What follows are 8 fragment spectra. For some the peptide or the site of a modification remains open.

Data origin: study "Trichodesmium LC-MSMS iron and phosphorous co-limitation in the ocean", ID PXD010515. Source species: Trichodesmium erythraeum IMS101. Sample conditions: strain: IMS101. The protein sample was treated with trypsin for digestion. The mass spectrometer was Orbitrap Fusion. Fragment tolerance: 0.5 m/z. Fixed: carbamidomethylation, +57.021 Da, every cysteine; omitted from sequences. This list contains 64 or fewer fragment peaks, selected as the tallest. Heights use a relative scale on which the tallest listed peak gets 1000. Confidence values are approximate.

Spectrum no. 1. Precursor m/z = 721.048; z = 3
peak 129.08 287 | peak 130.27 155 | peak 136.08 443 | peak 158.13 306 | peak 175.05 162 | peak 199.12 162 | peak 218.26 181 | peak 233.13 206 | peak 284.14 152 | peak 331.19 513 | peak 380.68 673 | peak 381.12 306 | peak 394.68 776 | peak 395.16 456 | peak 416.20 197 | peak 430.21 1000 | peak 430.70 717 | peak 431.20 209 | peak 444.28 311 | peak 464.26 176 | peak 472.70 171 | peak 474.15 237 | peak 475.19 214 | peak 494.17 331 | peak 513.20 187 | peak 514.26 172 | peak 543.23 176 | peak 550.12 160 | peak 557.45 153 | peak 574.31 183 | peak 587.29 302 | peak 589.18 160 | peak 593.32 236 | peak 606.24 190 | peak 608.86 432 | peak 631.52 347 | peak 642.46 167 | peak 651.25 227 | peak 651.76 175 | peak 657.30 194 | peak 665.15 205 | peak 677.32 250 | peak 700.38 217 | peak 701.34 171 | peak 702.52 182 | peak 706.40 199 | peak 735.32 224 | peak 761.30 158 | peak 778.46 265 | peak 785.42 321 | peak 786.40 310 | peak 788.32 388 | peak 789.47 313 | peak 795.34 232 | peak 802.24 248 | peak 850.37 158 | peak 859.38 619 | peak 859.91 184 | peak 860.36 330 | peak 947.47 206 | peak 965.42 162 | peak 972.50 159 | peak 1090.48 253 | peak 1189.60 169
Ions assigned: b7^2 (430.21), b6^2 (394.68), y3 (331.19), immonium Y (136.08), b6 (788.32), y4 (444.28), y1-H2O (129.08), y10 (1090.48), b14^2 (795.34), b5 or b11^2 (651.25), b15^2 (859.91), y11 (1189.60), b8 (972.50), b15-H2O^2 (850.37)
Shortlist: {"FSRPYHAIVDDSISEILAK": 0.99}

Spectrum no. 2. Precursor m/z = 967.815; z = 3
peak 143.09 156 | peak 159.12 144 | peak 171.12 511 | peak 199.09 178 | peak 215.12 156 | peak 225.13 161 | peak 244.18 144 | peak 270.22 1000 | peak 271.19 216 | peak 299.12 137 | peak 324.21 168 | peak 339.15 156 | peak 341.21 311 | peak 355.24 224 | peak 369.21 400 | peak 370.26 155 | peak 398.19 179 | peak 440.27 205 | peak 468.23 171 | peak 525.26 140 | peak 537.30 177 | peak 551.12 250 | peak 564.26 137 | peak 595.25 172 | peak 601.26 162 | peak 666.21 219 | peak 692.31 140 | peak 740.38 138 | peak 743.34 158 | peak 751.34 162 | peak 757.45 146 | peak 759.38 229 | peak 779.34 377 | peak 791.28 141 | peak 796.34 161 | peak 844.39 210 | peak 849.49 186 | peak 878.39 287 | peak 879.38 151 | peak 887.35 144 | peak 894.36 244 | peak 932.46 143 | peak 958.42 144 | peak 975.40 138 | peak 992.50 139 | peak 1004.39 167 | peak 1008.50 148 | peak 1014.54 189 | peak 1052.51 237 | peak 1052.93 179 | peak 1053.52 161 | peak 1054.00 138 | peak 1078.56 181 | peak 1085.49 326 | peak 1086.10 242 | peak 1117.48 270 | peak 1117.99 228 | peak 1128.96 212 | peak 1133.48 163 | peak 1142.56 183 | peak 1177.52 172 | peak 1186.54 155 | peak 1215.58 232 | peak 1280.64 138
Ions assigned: b3 (270.22), b2 (171.12), b4 (369.21), a4 (341.21), y25^3 or b9-NH3 (878.39), y21^2 (1117.48), y10 (1142.56), b5 (468.23), y19^2 (1004.39), a2 (143.09), b21^2 (1008.50), y7 (887.35), y2-H2O (244.18), y8 (958.42), y18^2 (975.40), y6 (740.38), b13 (1280.64)
Shortlist: {"GIVVVNSPEGNTIAAAEHALAM[+15.9949]M[+15.9949]LSMSR": 0.40, "GIVVVNSPEGNTIAAAEHALAM[+15.9949]MLSM[+15.9949]SR": 0.35, "GIVVVNSPEGNTIAAAEHALAMM[+15.9949]LSM[+15.9949]SR": 0.15}
Same sequence; the site is what is uncertain.

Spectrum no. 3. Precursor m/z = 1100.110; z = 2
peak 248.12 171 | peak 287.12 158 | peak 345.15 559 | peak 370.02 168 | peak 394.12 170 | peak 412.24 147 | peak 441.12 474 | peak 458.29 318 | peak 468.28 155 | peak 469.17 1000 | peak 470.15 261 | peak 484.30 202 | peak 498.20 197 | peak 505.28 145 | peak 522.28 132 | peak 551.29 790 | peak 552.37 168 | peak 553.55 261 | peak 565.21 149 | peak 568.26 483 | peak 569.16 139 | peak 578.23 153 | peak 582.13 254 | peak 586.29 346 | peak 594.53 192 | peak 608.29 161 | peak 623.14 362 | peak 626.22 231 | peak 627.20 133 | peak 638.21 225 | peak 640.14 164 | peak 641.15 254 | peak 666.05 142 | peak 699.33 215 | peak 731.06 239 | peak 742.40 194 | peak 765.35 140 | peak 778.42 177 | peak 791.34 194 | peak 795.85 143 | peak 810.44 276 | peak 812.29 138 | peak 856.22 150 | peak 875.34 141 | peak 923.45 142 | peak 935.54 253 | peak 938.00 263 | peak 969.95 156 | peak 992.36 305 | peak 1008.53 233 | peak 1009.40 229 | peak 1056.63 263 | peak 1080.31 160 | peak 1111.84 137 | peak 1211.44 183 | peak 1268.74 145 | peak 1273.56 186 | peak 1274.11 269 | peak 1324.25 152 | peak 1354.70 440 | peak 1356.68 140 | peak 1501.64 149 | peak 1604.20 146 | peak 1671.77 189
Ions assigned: b4-NH3 (469.17), y3 (345.15), b5-NH3 or y5-H2O (568.26), y12 (1354.70), y5 (586.29), y4 (458.29), y9 (1056.63), b4-NH3 13C (470.15), y6 (699.33), y2 (248.12), b3-NH3 (370.02), b4-H2O (468.28), y13 (1501.64)
Shortlist: {"QEEVVLFSPNLLMLQLPTK": 0.90}

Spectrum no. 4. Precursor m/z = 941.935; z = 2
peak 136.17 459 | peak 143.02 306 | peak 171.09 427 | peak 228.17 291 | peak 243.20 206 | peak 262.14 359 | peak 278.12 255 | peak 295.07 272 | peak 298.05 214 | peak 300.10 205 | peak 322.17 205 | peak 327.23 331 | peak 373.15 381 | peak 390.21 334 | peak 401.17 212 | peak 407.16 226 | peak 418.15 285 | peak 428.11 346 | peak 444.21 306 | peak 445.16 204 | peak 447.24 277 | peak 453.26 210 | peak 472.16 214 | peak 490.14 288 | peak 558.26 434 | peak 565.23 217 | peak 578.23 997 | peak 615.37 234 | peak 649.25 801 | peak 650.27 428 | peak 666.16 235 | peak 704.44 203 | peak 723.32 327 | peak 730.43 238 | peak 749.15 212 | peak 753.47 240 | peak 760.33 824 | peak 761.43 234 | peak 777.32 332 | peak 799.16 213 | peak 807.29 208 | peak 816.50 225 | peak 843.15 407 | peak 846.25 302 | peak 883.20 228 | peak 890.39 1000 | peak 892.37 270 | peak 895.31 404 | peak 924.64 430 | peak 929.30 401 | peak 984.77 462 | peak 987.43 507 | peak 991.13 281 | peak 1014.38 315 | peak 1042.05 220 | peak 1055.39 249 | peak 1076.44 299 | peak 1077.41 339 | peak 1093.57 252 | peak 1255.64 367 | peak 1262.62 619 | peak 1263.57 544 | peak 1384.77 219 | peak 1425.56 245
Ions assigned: y8 (890.39), y5 (578.23), y7-NH3 (760.33), y6 (649.25), y11 (1262.62), y11 13C (1263.57), immonium Y (136.17), y6 13C (650.27), b2 (171.09), a4 or y3-NH3 (373.15), y2 (262.14), y3 (390.21), y7 (777.32), a2 (143.02), y9 (1076.44), y12 (1425.56), y7-NH3 13C (761.43), b4 (401.17), b8 (807.29), b3 (300.10), y12-H2O^2 (704.44)
Shortlist: {"GLETGYGEWLQAGMQDK": 0.99}

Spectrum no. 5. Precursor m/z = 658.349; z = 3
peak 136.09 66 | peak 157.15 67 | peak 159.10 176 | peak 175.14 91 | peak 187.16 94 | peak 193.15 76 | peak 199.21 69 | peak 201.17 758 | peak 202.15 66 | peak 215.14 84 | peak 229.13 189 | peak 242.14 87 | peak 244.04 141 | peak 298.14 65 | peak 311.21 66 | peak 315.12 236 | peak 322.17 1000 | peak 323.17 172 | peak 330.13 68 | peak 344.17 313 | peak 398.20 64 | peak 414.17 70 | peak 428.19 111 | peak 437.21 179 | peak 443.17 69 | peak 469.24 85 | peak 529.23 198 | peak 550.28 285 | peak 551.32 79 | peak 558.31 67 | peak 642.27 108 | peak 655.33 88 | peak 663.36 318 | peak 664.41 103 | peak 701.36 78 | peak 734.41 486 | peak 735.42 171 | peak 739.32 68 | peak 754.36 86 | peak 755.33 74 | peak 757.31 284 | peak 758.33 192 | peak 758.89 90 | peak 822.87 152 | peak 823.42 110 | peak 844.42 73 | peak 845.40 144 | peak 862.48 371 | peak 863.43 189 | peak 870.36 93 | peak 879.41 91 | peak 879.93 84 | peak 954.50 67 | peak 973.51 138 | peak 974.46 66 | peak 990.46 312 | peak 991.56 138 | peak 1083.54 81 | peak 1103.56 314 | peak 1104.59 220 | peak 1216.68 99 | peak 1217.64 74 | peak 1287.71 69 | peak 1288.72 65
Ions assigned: y2 (322.17), a2 (201.17), y6 (734.41), y7 (862.48), y5 (663.36), y9 (1103.56), b3 (344.17), y8 (990.46), y4 (550.28), b7 (757.31), y9 13C (1104.59), b2 (229.13), y7 13C (863.43), y3 (437.21), y6 13C (735.42), y7-NH3 (845.40), y8-NH3 (973.51), y8 13C (991.56), y5 13C (664.41), y10 (1216.68), b8 (870.36), y1 (175.14), y4 13C (551.32), y10 13C (1217.64), y7-H2O (844.42), y11 (1287.71), b4 (443.17), b7-H2O (739.32), b5 (558.31), y1-H2O (157.15), y8-NH3 13C (974.46), y11 13C (1288.72)
Shortlist: {"DIDVDQAIIQQAIIDFR": 0.99}

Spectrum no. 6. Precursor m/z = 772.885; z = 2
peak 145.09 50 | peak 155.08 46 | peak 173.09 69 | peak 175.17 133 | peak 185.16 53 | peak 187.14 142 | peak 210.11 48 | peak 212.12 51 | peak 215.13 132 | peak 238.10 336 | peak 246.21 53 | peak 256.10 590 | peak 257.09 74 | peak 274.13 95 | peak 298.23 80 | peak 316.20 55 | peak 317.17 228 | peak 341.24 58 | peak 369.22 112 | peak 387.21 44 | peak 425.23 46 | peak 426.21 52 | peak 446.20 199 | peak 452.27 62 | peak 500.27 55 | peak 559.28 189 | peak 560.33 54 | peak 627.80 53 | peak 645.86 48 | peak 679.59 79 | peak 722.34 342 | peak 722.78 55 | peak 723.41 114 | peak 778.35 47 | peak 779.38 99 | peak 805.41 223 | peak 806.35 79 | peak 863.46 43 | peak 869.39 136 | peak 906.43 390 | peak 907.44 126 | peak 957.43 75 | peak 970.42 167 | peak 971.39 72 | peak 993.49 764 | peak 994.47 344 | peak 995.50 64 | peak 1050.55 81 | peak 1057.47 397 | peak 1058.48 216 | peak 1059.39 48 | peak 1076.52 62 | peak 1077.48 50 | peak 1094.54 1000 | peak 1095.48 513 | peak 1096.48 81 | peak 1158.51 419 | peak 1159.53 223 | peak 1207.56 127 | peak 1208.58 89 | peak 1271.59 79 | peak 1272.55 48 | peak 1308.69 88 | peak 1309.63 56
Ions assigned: b3-H2O (256.10), y10 (1158.51), y9 (1057.47), y6 (722.34), y3 (317.17), y10 13C (1159.53), b8-H2O (805.41), y9 13C (1058.48), y4 (446.20), y5 (559.28), y8 (970.42), y7 (869.39), y1 (175.17), b4-H2O (369.22), b3 (274.13), y8 13C (971.39), b2 (173.09), y5 13C (560.33), y7-H2O^2 (426.21), a2 (145.09), b2-H2O (155.08), b4 (387.21)
Shortlist: {"ATTLTSTM[+15.9949]YLEAAR": 0.99}

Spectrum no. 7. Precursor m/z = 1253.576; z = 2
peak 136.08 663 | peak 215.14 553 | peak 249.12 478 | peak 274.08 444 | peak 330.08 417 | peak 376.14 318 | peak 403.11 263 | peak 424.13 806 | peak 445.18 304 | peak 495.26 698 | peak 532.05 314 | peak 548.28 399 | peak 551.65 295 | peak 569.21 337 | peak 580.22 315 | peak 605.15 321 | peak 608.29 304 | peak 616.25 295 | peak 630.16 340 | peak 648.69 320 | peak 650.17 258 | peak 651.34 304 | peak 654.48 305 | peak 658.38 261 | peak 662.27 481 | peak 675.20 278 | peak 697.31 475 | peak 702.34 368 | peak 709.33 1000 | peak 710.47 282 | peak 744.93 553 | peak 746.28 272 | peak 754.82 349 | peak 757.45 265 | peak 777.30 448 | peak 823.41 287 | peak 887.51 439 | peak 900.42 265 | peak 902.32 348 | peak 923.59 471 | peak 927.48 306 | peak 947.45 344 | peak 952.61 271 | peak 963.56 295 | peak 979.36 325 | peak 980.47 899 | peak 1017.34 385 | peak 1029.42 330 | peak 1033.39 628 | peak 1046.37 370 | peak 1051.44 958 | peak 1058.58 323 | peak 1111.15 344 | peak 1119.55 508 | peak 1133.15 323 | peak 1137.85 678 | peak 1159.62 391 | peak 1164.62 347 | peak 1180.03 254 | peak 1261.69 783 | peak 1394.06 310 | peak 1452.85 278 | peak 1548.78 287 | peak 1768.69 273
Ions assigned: y6 (709.33), y10 (1051.44), y9 (980.47), y3 (424.13), y4 (495.26), immonium Y (136.08), b2 (249.12), y8 (923.59), y11 (1164.62), y5 (608.29), y9-NH3 (963.56), y15-NH3 (1548.78), y6 13C (710.47), b6-H2O (650.17), y23^2 (1180.03)
Shortlist: {"M[+15.9949]TAM[+15.9949]SNASDNASELAGTLTLAYNK": 0.90}

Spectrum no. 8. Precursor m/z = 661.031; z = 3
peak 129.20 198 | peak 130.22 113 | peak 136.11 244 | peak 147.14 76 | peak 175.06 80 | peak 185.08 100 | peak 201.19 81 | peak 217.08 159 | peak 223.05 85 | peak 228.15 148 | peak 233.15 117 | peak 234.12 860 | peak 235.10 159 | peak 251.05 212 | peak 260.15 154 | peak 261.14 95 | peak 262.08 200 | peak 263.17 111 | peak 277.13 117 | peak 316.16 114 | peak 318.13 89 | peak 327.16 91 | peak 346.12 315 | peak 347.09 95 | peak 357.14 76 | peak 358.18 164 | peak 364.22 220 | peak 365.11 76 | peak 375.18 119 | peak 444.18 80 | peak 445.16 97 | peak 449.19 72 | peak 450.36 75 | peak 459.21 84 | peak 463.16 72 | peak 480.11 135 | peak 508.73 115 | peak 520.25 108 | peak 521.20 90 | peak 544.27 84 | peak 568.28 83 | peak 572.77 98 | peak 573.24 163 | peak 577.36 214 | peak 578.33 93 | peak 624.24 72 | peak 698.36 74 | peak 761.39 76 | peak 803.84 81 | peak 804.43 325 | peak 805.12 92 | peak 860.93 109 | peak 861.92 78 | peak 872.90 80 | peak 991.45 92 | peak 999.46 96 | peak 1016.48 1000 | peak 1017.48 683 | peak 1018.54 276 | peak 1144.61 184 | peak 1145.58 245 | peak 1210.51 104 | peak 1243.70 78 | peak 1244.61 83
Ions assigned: y9 (1016.48), a2 (234.12), y9 13C (1017.48), y7 (804.43), y6^2 (346.12), immonium Y (136.11), y5 (577.36), b2 (262.08), y10 (1144.61), b3-NH3 (358.18), y2 (260.15), b3 (375.18), y9^2 (508.73), y15^2 (860.93), y4 (520.25), y10^2 (572.77), b4-NH3 (445.16), y9-NH3 (999.46), y5 13C (578.33), y14^2 (803.84), b4-H2O (444.18), y11 (1243.70), b3-H2O (357.14), y1 (147.14)
Shortlist: {"NFLSYLVKPDNLGPYIK": 0.99}